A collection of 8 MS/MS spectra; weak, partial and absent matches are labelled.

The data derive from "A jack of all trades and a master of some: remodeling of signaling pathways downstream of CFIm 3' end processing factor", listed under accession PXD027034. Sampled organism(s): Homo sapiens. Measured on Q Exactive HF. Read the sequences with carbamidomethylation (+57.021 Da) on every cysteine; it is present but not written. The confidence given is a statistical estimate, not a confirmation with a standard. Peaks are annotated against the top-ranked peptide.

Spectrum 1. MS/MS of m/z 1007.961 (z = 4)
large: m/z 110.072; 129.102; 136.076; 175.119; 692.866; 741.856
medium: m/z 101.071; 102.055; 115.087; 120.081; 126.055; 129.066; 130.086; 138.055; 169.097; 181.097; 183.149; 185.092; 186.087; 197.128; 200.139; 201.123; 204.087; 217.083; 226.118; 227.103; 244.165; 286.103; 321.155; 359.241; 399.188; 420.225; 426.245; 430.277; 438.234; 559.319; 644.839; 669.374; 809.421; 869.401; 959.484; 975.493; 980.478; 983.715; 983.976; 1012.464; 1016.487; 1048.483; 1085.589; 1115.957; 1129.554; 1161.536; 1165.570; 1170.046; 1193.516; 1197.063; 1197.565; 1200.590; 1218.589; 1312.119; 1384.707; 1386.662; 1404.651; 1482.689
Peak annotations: none
Rank 1: unidentified

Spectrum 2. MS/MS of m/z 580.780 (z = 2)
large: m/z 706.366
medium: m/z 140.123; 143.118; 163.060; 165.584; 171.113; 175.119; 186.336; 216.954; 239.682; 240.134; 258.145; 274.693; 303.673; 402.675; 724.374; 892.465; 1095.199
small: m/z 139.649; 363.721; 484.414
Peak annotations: none
Rank 1: no reliable match

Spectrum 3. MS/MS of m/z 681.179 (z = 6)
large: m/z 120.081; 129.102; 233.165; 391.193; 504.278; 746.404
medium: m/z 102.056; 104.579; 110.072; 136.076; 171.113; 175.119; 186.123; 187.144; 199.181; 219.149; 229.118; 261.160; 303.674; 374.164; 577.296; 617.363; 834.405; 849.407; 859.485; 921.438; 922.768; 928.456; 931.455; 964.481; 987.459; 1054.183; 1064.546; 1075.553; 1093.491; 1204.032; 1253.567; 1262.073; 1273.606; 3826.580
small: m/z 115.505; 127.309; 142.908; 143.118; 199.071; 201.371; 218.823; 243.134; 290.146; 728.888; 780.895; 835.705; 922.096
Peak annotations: none
Rank 1: no confident match

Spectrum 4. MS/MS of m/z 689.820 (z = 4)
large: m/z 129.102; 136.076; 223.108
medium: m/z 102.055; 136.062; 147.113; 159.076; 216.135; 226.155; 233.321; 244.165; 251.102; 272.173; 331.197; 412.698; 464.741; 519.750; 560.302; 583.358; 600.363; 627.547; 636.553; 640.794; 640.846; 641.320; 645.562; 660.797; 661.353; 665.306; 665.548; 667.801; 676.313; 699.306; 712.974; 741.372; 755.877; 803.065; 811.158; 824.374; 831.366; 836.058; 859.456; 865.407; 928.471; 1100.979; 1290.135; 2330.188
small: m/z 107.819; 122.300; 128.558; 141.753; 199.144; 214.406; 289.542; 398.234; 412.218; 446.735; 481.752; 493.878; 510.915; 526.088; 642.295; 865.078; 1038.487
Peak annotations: none
Rank 1: not identified

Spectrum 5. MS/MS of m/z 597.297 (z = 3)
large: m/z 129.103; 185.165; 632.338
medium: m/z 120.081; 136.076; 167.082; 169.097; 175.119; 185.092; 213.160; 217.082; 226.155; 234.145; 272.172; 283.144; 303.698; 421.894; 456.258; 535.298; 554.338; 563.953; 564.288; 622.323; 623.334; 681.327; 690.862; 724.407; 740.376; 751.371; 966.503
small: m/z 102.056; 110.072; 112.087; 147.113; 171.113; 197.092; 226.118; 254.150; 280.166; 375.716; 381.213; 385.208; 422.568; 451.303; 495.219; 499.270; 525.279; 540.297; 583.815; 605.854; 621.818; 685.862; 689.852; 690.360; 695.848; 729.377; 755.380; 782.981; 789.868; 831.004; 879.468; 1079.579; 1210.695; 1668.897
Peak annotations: y1 +R at 175.119; y11^2 at 681.327; b2 +VI at 213.160; y4-H3PO4 at 535.298; y6-H3PO4 at 751.371; y7-H3PO4 at 879.468; y8-H3PO4 at 966.503; y9-H3PO4 at 1079.579; y9-H3PO4^2 at 540.297; y10-H3PO4^2 at 583.815; y11-H3PO4^2 at 632.338; y12-H3PO4^2 at 689.852; y13-H3PO4^2 at 740.376; a2 at 185.165; internal PS-H2O at 167.082; internal PS at 185.092; internal TD at 217.082; internal PSLS at 385.208; imm(R-NH3) at 112.087; imm(Y) at 136.076; y12-H3PO4^2+i at 690.360; y12-H3PO4^2+2i at 690.862
Rank 1: VITDPSLSKTDS[Phospho]YKR
Chance of being right: 0.80
Alternatives: VITDPSLSKT[Phospho]DSYKR (0.20)
Same sequence; the site is what is uncertain.

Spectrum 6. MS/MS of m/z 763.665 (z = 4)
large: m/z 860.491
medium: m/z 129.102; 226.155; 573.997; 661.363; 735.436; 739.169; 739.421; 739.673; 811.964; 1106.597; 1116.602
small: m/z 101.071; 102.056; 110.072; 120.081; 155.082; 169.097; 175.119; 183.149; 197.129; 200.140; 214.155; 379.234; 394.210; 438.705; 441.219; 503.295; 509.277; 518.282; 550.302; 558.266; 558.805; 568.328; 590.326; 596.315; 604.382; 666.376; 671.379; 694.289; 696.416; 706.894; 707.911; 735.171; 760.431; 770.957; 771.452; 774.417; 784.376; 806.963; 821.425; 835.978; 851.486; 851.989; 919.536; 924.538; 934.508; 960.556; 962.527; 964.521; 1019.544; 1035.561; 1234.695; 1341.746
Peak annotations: y1 +R at 175.119; y5 at 503.295; y6 +S at 590.326; y7 +A at 661.363; y8 +V at 760.431; y10 +TT at 962.527; y11 +G at 1019.544; y12 +P at 1116.602; y12^2 at 558.805; y14 +PK at 1341.746; y14^2 at 671.379; y15^2 +A at 706.894; y17^2 +PL at 811.964; y18^2 +P at 860.491; y18^3 at 573.997; y19^2 +K at 924.538; y23^3 at 735.436; b6 at 694.289; y18-H2O^2 at 851.486; b6-H3PO4 at 596.315; b10-H3PO4 at 934.508; b11-H3PO4 at 1035.561; b11-H3PO4^2 at 518.282; b11-H2O^2 at 558.266; b12-H3PO4 at 1106.597; b13-H3PO4 at 1234.695; b14-H3PO4^2 at 666.376; b17-H3PO4^2 at 806.963; b19-H3PO4^2 at 919.536; p-H3PO4^4 at 739.169; internal PG at 155.082; internal AP at 169.097; internal AK at 200.140; internal KP at 226.155; internal PPLA at 379.234; internal PPLAPK at 604.382; p-H3PO4^4+i at 739.421; p-H3PO4^4+2i at 739.673; y18-H2O^2+i at 851.989
Rank 1: T[Phospho]PSRTAPGALTAKPPLAPKPGTTVASGVTAR
Chance of being right: 0.55
Alternatives: TPS[Phospho]RTAPGALTAKPPLAPKPGTTVASGVTAR (0.25); TPSRT[Phospho]APGALTAKPPLAPKPGTTVASGVTAR (0.15)
Same sequence; the site is what is uncertain.

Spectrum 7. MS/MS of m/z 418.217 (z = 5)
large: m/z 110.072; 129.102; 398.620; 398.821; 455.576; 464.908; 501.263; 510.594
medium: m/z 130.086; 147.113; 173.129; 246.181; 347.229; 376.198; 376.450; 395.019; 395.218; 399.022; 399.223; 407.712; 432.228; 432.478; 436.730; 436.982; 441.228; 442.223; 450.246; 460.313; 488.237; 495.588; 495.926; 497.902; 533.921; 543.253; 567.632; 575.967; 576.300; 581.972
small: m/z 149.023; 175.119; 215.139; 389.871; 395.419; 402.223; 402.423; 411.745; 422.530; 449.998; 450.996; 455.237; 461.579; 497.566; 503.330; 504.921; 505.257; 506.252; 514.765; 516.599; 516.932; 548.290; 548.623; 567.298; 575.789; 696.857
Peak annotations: y1 +K at 147.113; y2 +V at 246.181; y3 +T at 347.229; y4 +L at 460.313; y8^2 at 411.745; b7^2 at 407.712; b10^3 +S[Phospho]QR at 422.530; b13^3 +PGA at 497.566; b14^3 +H at 543.253; y1-H2O at 129.102; y1-NH3 at 130.086; b8-H3PO4^2 at 442.223; b9-H3PO4^2 at 506.252; b13-H3PO4^2 at 696.857; p-H3PO4^5 at 398.620; imm(H) at 110.072; p-H3PO4^5+i at 398.821; p-H3PO4^5+2i at 399.022; p-H3PO4^5+3i at 399.223; b13^3+i at 497.902
Rank 1: RAVSREDS[Phospho]QRPGAHLTVK
Chance of being right: 0.95

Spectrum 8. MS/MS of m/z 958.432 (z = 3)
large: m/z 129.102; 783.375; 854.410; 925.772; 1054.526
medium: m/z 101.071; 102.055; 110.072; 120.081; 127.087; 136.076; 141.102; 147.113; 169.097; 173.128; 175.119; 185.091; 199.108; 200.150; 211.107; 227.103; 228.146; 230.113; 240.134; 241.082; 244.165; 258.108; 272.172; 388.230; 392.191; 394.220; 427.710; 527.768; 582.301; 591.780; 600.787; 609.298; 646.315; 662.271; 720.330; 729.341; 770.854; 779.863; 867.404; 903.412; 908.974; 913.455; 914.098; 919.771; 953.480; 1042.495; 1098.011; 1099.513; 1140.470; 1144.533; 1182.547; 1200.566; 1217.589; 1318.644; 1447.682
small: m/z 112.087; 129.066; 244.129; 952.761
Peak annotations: y1 +R at 175.119; y3 +NV at 388.230; y5 +EE at 646.315; y6 +H at 783.375; y6^2 at 392.191; y7 +A at 854.410; y7^2 at 427.710; y8 +V at 953.480; y9 +T at 1054.526; y9^2 at 527.768; y10 +Y at 1217.589; y10^2 at 609.298; y11 +T at 1318.644; y12 +E at 1447.682; y15^2 +GTQ at 867.404; b2 +RA at 228.146; b10 at 1140.470; y21-H3PO4^2 at 1182.547; b4-H2O at 394.220; b6-H3PO4 at 582.301; b6-H2O at 662.271; b9-H3PO4 at 913.455; b10-H3PO4 at 1042.495; b11-H3PO4 at 1099.513; b12-H3PO4 at 1200.566; b12-H3PO4^2 at 600.787; b14-H3PO4^2 at 729.341; b15-H3PO4^2 at 779.863; a2 at 200.150; p-H3PO4^3 at 925.772; p-NH3^3 at 952.761; internal AP-CO at 141.102; internal AP at 169.097; internal PS at 185.091; internal TQ at 230.113; internal QE at 258.108; imm(Q) at 101.071; imm(E) at 102.055; imm(H) at 110.072; imm(R-NH3) at 112.087; imm(F) at 120.081; imm(Y) at 136.076
Rank 1: RAPSTS[Phospho]PSFEGTQETYTVAHEENVR
Chance of being right: 0.55
Alternatives: RAPS[Phospho]TSPSFEGTQETYTVAHEENVR (0.25); RAPST[Phospho]SPSFEGTQETYTVAHEENVR (0.15)
Same sequence; the site is what is uncertain.